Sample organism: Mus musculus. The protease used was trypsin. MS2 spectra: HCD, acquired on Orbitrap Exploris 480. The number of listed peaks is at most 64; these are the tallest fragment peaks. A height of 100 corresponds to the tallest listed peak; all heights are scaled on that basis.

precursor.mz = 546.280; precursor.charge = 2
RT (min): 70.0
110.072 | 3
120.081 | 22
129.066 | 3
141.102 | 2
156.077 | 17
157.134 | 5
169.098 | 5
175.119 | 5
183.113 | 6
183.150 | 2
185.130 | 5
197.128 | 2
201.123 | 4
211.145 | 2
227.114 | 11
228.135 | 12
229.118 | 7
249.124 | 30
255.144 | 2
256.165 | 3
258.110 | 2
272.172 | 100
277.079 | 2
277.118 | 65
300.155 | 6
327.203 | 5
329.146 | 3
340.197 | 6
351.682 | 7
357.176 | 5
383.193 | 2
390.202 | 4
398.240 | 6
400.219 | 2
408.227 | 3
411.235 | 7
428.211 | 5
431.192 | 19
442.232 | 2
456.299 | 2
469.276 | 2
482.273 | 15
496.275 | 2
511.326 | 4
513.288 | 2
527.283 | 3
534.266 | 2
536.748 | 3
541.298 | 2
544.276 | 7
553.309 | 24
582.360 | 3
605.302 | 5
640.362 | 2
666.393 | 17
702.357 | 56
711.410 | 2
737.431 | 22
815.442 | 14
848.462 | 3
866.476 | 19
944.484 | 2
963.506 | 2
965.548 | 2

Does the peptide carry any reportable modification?
No, nothing to report.

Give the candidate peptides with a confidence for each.
FELPAFDPR - confident

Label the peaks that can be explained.
immonium F (120.081) | PA-CO internal (141.102) | PA internal (169.098) | y1 (175.119) | LP-CO internal (183.150) | LP internal (211.145) | a2 (249.124) | y2-NH3 (255.144) | y2 (272.172) | b2 (277.118) | y6^2 (351.682) | b3 (390.202) | y7^2 (408.227) | PAFD internal (431.192) | y4 (534.266) | y5 (605.302) | y6 (702.357) | y7 (815.442) | y8 (944.484)